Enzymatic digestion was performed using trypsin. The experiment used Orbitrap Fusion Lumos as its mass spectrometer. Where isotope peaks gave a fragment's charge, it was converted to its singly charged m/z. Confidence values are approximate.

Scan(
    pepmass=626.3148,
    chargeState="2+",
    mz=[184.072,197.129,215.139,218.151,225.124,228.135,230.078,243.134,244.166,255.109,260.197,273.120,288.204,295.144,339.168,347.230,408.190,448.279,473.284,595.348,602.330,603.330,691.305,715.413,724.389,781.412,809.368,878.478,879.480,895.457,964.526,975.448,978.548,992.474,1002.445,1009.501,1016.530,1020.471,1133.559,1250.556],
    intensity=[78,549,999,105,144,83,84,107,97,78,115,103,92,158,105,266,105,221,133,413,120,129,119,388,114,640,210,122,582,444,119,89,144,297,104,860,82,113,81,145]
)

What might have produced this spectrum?
EINNGEFTSIK
Confidence: confident

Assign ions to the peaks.
m/z 260.197: y2+
m/z 347.230: y3+
m/z 448.279: y4+
m/z 595.348: y5+
m/z 724.389: y6+
m/z 781.412: y7+
m/z 895.457: y8+
m/z 1009.501: y9+
m/z 243.134: b2+
m/z 992.474: y9-NH3+
m/z 225.124: b2-H2O+
m/z 339.168: b3-H2O+
m/z 215.139: a2+
m/z 228.135: int IN

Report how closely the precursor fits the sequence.
With a calculated m/z of 626.3144, the error comes to +0.6 ppm.

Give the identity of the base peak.
m/z 215.139 corresponds to a2+, i.e. the first 2 residues (EI), charge 1+, minus CO.

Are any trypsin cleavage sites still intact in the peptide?
The peptide contains none.